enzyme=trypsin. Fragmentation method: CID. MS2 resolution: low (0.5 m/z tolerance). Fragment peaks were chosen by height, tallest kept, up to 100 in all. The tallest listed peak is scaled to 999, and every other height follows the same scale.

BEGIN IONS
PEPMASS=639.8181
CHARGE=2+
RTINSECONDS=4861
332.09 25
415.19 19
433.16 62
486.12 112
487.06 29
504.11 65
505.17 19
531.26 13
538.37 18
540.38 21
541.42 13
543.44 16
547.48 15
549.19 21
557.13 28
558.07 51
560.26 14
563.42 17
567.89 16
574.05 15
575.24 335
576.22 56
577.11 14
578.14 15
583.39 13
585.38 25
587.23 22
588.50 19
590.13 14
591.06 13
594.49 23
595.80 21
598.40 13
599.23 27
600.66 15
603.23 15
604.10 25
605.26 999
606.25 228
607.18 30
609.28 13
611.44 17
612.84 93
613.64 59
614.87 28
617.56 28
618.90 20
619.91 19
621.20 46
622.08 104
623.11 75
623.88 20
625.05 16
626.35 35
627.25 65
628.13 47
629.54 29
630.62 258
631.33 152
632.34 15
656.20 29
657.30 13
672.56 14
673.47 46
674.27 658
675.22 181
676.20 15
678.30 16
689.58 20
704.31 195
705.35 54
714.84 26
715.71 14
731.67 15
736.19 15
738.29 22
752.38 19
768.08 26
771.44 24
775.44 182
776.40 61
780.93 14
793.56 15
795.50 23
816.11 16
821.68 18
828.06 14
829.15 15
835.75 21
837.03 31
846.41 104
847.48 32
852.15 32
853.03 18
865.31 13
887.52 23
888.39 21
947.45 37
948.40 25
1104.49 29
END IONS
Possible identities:
1. (ac)-SAMTAAVPFWR: high, 99%
Modified residues: acetylation on the N-terminus; Intensity explained: 67%; Cleavages seen: 7 of 10; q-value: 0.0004; Precursor neutral mass: 1277.622 Da; Stretches of unproven order: S1-M3, F9-W10
Marked peaks: 605.26: y4 | 704.31: y5 | 775.44: y6 | 846.41: y7 | 947.45: y8 | 332.09: b3 | 433.16: b4 | 504.11: b5 | 575.24: b6 | 674.27: b7 | 771.44: b8 | 1104.49: b10 | 587.23: y4-H2O | 486.12: b5-H2O | 557.13: b6-H2O | 656.20: b7-H2O | 630.62: precursor-H2O 2+ | 487.06: b5-H2O iso1 | 505.17: b5 iso1 | 576.22: b6 iso1 | 606.25: y4 iso1 | 657.30: b7-H2O iso1 | 675.22: b7 iso1 | 705.35: y5 iso1 | 776.40: y6 iso1 | 847.48: y7 iso1 | 948.40: y8 iso1